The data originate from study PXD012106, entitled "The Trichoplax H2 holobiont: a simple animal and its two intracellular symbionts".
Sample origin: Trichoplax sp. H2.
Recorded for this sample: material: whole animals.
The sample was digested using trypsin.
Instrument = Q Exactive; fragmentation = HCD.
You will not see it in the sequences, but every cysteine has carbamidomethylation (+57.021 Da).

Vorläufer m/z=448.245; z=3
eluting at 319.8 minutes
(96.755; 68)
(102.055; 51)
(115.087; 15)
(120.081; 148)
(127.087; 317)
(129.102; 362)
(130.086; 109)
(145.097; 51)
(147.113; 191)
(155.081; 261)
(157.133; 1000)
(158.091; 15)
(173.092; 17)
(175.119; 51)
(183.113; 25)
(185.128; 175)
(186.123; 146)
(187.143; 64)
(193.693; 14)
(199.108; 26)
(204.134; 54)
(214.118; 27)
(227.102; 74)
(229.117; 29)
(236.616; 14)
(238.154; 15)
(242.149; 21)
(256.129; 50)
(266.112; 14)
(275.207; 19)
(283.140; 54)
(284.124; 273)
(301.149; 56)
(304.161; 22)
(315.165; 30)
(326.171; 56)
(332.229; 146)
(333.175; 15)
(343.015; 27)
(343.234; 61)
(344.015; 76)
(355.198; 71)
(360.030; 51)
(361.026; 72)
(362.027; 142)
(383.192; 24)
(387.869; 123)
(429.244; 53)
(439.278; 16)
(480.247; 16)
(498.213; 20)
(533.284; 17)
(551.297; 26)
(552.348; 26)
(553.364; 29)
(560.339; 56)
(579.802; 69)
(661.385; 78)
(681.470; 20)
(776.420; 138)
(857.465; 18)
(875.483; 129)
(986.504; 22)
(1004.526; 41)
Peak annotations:
102.055: Imm-E
127.087: internal GP-CO
129.102: y1-H2O
130.086: y1-NH3
147.113: y1
155.081: internal GP
157.133: a2
185.128: b2
186.123: internal GK
199.108: internal PE-CO
227.102: internal PE
229.117: internal EV
242.149: b3
266.112: internal GPE-H2O
275.207: y2
284.124: internal GPE
301.149: internal N[Deamidated]GK
326.171: internal PEV
332.229: y3
383.192: internal GPEV
429.244: y8-H2O++
551.297: y10++
560.339: y5
579.802: y11++
661.385: y6
776.420: y7
857.465: y8-H2O
875.483: y8
1004.526: y9
Peptide call: AIGPEVDTIN[Deamidated]GKK
How sure: strong
Modifications: deamidation on N10
Molecular formula: C58H99N15O21
Matched intensity: 72%
Cleavages seen: 10 of 12
Source protein: Uncharacterized protein (TRIADDRAFT_60571, B3S8K5)
Residues: 1039-1051
Order taken from the database: A1-I2, I9-N10